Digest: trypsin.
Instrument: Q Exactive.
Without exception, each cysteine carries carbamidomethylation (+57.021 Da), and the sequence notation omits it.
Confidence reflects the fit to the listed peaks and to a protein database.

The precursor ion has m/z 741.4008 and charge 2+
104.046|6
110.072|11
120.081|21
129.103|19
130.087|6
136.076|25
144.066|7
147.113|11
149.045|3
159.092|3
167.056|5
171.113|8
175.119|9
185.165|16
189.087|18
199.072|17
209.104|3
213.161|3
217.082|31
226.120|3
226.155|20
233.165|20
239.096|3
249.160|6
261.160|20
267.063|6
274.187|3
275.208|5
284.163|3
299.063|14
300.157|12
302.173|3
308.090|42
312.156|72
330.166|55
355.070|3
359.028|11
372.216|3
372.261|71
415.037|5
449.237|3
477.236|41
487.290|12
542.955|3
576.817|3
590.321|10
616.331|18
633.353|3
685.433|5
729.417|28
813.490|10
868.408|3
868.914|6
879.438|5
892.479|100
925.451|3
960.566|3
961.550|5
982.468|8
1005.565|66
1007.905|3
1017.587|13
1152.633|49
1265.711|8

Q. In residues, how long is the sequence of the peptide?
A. Residue count: 12.

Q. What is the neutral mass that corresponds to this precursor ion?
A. It is 1480.787 Da, since (m/z − 1.00728) × 2 gives that value.

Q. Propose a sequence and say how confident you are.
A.
  DTLFIYLEDPKK (confidence 99%)

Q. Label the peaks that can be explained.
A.
- F immonium, 120.081
- y(1)-H2O, 129.103
- y(1)-NH3, 130.087
- Y immonium, 136.076
- y(1), 147.113
- a(2), 189.087
- b(2)-H2O, 199.072
- b(2), 217.082
- int PK, 226.155
- int LF-CO, 233.165
- int LF, 261.160
- y(2), 275.208
- a(3), 302.173
- b(3)-H2O, 312.156
- b(3), 330.166
- y(3), 372.261
- a(4), 449.237
- b(4), 477.236
- y(4), 487.290
- y(9)^2+, 576.817
- b(5), 590.321
- y(5), 616.331
- y(6), 729.417
- y(7), 892.479
- y(8), 1005.565
- y(9), 1152.633
- y(10), 1265.711
Looks chimeric with: LGEYGFQNALIVR [z=2] - b(2) 171.113, y(1) 175.119, y(2) 274.187, b(3) 300.157, y(6) 685.433, y(8) 960.566, y(9) 1017.587